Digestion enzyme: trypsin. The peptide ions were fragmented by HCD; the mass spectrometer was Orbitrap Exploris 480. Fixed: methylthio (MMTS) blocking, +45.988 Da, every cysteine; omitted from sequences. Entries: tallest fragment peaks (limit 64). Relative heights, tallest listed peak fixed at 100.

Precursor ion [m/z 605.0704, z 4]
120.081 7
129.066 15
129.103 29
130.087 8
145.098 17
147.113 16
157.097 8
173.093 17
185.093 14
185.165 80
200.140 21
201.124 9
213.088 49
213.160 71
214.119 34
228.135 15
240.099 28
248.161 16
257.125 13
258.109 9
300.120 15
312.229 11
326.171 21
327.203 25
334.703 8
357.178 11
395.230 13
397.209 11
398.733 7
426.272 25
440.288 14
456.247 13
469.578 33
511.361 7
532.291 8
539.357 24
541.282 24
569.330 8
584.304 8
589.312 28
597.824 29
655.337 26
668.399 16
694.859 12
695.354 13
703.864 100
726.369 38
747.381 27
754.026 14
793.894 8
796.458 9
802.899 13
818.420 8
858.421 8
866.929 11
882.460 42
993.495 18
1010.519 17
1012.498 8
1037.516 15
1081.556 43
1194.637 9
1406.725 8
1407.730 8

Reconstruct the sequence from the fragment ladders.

Taking the precursor at m/z 605.0704 with its charge of 4+, we get a neutral mass of 2416.252 Da.

y series, reading in from the C-terminus, initial value water plus a proton (19.018):
y1 147.113: +128.095 = K
y2 248.161: +101.048 = T
y3 395.230: +147.069 = F
y4 532.291: +137.061 = H
y5 589.312: +57.021 = G
y6 726.369: +137.057 = H
y? 882.460: +156.091 = perhaps R, or G + V (order unknown)
y? 1010.519: +128.059 = Q
y? 1081.556: +71.037 = A
y? 1194.637: +113.081 = L/I
y? 1406.725: +212.088 = perhaps D + P (order unknown)
From the last y ion to the whole peptide (MH+): 1010.53 = an unassigned stretch

b series, N-terminal residue first, counted from a proton (1.007):
b2 213.160: +212.153 = perhaps L/I + V (order unknown)
b3 312.229: +99.069 = V
b4 426.272: +114.043 = N
b5 539.357: +113.085 = L/I
b6 668.399: +129.042 = E
b7 796.458: +128.059 = Q

b 796.458 plus y 1406.725 differs from the neutral mass plus two protons by 215.08 = perhaps N + T, or Q + S (order unknown)

That gives [212.153]VNLEQ[215.08][212.088]LAQ[156.091]HGHFTK; these steps do not settle the rest. L is written for L/I.

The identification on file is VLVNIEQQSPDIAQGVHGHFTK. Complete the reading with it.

VL accounts for the 212.153 gap (calc. 212.152).
QS accounts for the 215.08 gap (calc. 215.091).
PD accounts for the 212.088 gap (calc. 212.080).
GV accounts for the 156.091 gap (calc. 156.090).
Its calculated mass is 2416.250 Da, and the precursor gives 2416.252.

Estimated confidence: firm, 99%
Fragment matches: F immonium (120.081) | y1-H2O (129.103) | y1-NH3 (130.087) | y1 (147.113) | int(GV) (157.097) | int(SP) (185.093) | a2 (185.165) | int(NI-CO) (200.140) | int(PD) (213.088) | b2 (213.160) | int(VN) (214.119) | int(NI) (228.135) | int(EQ-H2O) (240.099) | y2 (248.161) | int(QQ) (257.125) | int(EQ) (258.109) | int(SPD) (300.120) | b3 (312.229) | int(PDI) (326.171) | int(LVN) (327.203) | int(NIE) (357.178) | y3 (395.230) | int(PDIA) (397.209) | b4 (426.272) | int(LVNI) (440.288) | int(VNIE) (456.247) | y13+++ (469.578) | a5 (511.361) | y4 (532.291) | b5 (539.357) | y10++ (541.282) | y5 (589.312) | y11++ (597.824) | y12++ (655.337) | b6 (668.399) | y13-H2O++ (694.859) | y13-NH3++ (695.354) | y13++ (703.864) | y6 (726.369) | y14++ (747.381) | b7 (796.458) | y15-NH3++ (802.899) | y16-NH3++ (866.929) | y8 (882.460) | y9-NH3 (993.495) | y9 (1010.519) | y10 (1081.556) | y11 (1194.637) | y13 (1406.725) | y13 iso1 (1407.730)